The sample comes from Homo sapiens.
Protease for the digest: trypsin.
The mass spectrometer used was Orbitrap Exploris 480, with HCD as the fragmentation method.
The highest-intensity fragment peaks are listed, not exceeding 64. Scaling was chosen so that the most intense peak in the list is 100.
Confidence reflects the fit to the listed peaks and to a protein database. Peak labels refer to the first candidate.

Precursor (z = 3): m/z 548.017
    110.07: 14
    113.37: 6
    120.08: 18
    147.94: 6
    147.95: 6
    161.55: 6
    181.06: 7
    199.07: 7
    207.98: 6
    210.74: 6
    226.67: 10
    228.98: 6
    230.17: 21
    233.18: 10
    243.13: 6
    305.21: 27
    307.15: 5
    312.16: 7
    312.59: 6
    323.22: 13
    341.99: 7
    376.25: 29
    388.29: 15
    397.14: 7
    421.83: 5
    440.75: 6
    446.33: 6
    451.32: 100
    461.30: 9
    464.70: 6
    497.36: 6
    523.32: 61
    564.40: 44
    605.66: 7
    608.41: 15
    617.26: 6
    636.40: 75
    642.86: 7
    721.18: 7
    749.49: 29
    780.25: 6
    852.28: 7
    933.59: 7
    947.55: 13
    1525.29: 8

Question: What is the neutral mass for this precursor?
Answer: Neutral mass = 3 × (m/z − 1.00728) = 1641.029 Da.

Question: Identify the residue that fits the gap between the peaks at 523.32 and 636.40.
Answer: The spacing of 113.08 matches leucine or isoleucine (L/I), whose residue mass is 113.08.

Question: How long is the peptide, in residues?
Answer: Residues: 9.

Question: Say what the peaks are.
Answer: y1 (451.32) | y2 (564.40) | b1 (376.25) | b2 (523.32) | b3 (636.40) | b4 (749.49) | b6-H2O (947.55) | a3 (608.41) | internal LE (243.13) | Imm-F (120.08) | tag ion (305.21)

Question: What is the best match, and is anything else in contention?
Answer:
* (tmtpro)-AFLLESLLK(tmtpro) - confident

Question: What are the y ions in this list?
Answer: y1 and y2.

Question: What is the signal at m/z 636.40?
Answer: Peak at m/z 636.40, assigned b3: the first 3 residues (AFL), charge 1+.